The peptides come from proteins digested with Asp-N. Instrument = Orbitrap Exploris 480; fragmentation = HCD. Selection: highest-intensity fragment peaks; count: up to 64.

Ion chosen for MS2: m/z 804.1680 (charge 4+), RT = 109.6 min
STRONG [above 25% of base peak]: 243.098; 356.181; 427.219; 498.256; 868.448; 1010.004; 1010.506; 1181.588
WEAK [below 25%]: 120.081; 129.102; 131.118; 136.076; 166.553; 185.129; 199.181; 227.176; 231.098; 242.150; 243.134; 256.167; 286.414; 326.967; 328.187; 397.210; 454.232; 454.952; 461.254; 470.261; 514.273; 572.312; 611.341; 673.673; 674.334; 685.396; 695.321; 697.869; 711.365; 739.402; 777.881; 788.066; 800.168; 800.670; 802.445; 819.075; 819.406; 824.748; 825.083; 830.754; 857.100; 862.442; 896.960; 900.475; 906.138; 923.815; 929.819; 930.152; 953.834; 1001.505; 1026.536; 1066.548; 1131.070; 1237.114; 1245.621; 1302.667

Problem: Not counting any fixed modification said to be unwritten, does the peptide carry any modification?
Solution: Yes, record acetylation on the N-terminus.

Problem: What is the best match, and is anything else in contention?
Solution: (ac)-AELAALLQTEIPEGRSHLTDSHTNLERVA
Chance of being right: 0.99
Other possibilities: nothing close

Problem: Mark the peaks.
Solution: int. LA (185.13) | int. LL-CO (199.18) | int. LL (227.18) | int. TE (231.10) | int. LQ (242.15) | b2 (243.10) | int. EL (243.13) | int. LAA (256.17) | a3 (328.19) | b3 (356.18) | int. IPEG (397.21) | b4 (427.22) | y8-H2O^2+ (461.25) | y8^2+ (470.26) | b5 (498.26) | b6 (611.34) | y18^3+ (673.67) | y19^3+ (711.37) | y21^3+ (788.07) | y7 (802.45) | y22^3+ (830.75) | y15^2+ (868.45) | y16^2+ (896.96) | y24^3+ (906.14) | y25^3+ (929.82) | y25^3+ iso1 (930.15) | y18-NH3^2+ (1001.51) | y18^2+ (1010.00) | y18^2+ iso1 (1010.51) | y9 (1026.54) | y19^2+ (1066.55) | y20^2+ (1131.07) | y21^2+ (1181.59) | y22-NH3^2+ (1237.11) | y22^2+ (1245.62)

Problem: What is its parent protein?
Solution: Abl interactor 2 (LOC113500553, A0A7E5W970), residues 2 to 30.

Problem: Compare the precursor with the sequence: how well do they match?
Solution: The expected m/z is 804.1679, making the error +0.1 ppm.

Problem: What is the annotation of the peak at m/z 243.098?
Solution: The peak at m/z 243.098 comes from b2, that is, the first 2 residues (AE), charge 1+.